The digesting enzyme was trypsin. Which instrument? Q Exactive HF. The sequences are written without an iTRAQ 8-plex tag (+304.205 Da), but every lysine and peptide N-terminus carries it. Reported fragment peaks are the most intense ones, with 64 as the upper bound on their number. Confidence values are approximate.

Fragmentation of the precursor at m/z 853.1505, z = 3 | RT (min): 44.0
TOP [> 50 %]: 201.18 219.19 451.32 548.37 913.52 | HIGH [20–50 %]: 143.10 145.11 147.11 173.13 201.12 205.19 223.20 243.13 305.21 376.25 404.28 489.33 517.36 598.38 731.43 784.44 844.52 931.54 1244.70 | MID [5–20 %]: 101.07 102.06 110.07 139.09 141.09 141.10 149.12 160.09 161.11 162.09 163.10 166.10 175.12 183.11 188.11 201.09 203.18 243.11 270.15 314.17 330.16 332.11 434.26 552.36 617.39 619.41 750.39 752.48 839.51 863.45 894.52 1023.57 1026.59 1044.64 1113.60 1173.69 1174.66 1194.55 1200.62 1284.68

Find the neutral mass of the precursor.
2556.430 Da [(m/z − 1.00728) × 3].

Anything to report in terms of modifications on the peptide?
Nope.

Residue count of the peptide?
Peptide length = 18 residues.

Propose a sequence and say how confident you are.
AIQNLSIEALSSLEGEFK
Reliability: almost certain

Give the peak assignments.
imm. Q (101.07), imm. E (102.06), whole tag (305.21), int SIE (330.16), b1 (376.25), y1 (451.32), b2 (489.33), y2 (598.38), b3 (617.39), b4 (731.43), y4 (784.44), b5 (844.52), b6-H2O (913.52), b6 (931.54), y6 (1026.59), b7 (1044.64), y7 (1113.60), b8 (1173.69), y8 (1200.62), b9 (1244.70)

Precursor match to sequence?
The m/z calculates to 853.1493, so the error is +1.4 ppm.

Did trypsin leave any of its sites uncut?
No site was missed.

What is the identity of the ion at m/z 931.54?
m/z: 931.54 | Ion: b6 | Description: the first 6 residues (AIQNLS), charge 1+

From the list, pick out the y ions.
y1, y2, y4, y6, y7 and y8.